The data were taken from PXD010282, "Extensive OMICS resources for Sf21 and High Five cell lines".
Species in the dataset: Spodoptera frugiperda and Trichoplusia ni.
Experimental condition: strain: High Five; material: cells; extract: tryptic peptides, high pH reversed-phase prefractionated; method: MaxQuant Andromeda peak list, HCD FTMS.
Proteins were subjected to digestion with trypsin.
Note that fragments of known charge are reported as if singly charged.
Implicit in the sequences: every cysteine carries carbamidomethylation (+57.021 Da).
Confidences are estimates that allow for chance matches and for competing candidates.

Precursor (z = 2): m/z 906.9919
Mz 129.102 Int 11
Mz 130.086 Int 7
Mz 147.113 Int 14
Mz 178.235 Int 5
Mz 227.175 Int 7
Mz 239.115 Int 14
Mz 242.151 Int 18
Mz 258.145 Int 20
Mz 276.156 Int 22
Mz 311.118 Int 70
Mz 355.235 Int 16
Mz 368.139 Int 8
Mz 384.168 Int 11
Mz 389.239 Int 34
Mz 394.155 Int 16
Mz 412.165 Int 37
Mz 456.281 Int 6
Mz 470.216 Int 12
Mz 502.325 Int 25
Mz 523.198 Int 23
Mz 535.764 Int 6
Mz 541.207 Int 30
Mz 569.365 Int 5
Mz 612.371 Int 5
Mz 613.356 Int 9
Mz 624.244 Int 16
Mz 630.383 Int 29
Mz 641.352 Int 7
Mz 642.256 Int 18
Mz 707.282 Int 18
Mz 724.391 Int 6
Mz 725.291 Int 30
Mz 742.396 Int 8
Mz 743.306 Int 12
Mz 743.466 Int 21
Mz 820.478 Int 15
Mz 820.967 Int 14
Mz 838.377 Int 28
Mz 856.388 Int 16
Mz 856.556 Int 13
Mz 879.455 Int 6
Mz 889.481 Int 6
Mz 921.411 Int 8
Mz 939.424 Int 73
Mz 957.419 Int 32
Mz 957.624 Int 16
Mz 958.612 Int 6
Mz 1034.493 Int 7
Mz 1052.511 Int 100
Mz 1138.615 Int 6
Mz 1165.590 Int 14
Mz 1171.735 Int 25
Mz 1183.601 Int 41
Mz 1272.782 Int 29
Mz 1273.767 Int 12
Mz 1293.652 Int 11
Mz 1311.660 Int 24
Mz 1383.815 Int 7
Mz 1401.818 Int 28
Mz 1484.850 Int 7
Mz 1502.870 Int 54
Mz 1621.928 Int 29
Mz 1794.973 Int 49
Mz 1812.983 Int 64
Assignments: 147.113 -> y1; 276.156 -> y2; 389.239 -> y3; 502.325 -> y4; 630.383 -> y5; 743.466 -> y6; 856.556 -> y7; 1171.735 -> y10; 1272.782 -> y11; 1401.818 -> y12; 1502.870 -> y13; 820.478 -> y14(2+); 311.118 -> b2; 412.165 -> b3; 541.207 -> b4; 642.256 -> b5; 743.306 -> b6; 856.388 -> b7; 535.764 -> b9(2+); 1183.601 -> b10; 1311.660 -> b11; 129.102 -> y1-H2O; 130.086 -> y1-NH3; 258.145 -> y2-H2O; 612.371 -> y5-H2O; 613.356 -> y5-NH3; 1383.815 -> y12-H2O; 1484.850 -> y13-H2O; 1621.928 -> y14-H2O; 394.155 -> b3-H2O; 523.198 -> b4-H2O; 624.244 -> b5-H2O; 725.291 -> b6-H2O; 838.377 -> b7-H2O; 939.424 -> b8-H2O; 470.216 -> b8-H2O(2+); 1052.511 -> b9-H2O; 1165.590 -> b10-H2O; 1293.652 -> b11-H2O; 384.168 -> a3; 1812.983 -> prec; 227.175 -> LI internal; 239.115 -> HT internal; 242.151 -> IQ internal; 355.235 -> LIQ internal; 456.281 -> TLIQ internal
Match: [Acetyl]-MHTETTLTLIQILEK, 99%
Mods: acetylation on the N-terminus
Molecular formula: C80H137N19O26S
Mass error: -0.6 ppm
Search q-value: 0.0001
Neutral mass: 1811.969 Da
Order not shown by the fragments: none